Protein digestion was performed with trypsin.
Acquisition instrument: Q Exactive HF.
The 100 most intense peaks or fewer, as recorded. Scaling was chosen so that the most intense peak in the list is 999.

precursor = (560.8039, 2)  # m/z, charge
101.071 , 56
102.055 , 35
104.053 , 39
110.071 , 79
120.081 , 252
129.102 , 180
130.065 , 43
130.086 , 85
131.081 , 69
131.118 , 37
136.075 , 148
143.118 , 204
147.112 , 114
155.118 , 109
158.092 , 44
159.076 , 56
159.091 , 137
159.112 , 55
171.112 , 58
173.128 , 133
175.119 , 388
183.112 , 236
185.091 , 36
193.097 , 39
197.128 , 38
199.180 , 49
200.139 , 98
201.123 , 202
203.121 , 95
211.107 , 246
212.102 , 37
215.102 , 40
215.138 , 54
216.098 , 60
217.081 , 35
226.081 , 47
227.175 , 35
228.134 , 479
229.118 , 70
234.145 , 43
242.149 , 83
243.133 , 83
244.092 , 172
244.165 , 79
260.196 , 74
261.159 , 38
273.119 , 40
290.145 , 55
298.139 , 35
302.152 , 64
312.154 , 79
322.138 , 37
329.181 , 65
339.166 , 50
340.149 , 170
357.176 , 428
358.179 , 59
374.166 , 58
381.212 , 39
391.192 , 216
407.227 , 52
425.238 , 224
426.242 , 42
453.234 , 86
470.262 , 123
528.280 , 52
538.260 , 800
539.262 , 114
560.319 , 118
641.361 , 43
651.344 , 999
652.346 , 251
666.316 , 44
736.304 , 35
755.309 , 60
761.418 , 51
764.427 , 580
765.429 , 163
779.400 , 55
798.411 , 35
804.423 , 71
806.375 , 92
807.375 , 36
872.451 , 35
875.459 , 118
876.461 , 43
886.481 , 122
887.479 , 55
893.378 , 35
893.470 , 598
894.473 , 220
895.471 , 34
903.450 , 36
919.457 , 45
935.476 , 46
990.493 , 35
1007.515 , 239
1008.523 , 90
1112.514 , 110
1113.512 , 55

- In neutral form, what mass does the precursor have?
  In daltons, 1119.593, from (m/z − 1.00728) × 2.

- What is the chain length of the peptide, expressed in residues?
  It contains 9 residues.

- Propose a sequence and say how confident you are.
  {"LNELLFTDR": 0.99}

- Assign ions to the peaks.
  175.119 (y1) | 290.145 (y2) | 391.192 (y3) | 538.260 (y4) | 651.344 (y5) | 764.427 (y6) | 893.470 (y7) | 1007.515 (y8) | 228.134 (b2) | 357.176 (b3) | 470.262 (b4) | 158.092 (y1-NH3) | 273.119 (y2-NH3) | 374.166 (y3-NH3) | 875.459 (y7-H2O) | 990.493 (y8-NH3) | 211.107 (b2-NH3) | 339.166 (b3-H2O) | 340.149 (b3-NH3) | 453.234 (b4-NH3) | 200.139 (a2) | 329.181 (a3) | 199.180 (int LL-CO) | 215.138 (int EL-CO) | 216.098 (int NE-CO) | 217.081 (int TD) | 226.081 (int NE-H2O) | 227.175 (int LL) | 243.133 (int EL) | 244.092 (int NE) | 261.159 (int LF) | 102.055 (Imm-E) | 120.081 (Imm-F) | 358.179 (b3+i) | 539.262 (y4+i) | 652.346 (y5+i) | 765.429 (y6+i) | 876.461 (y7-H2O+i) | 894.473 (y7+i) | 895.471 (y7+2i) | 1008.523 (y8+i)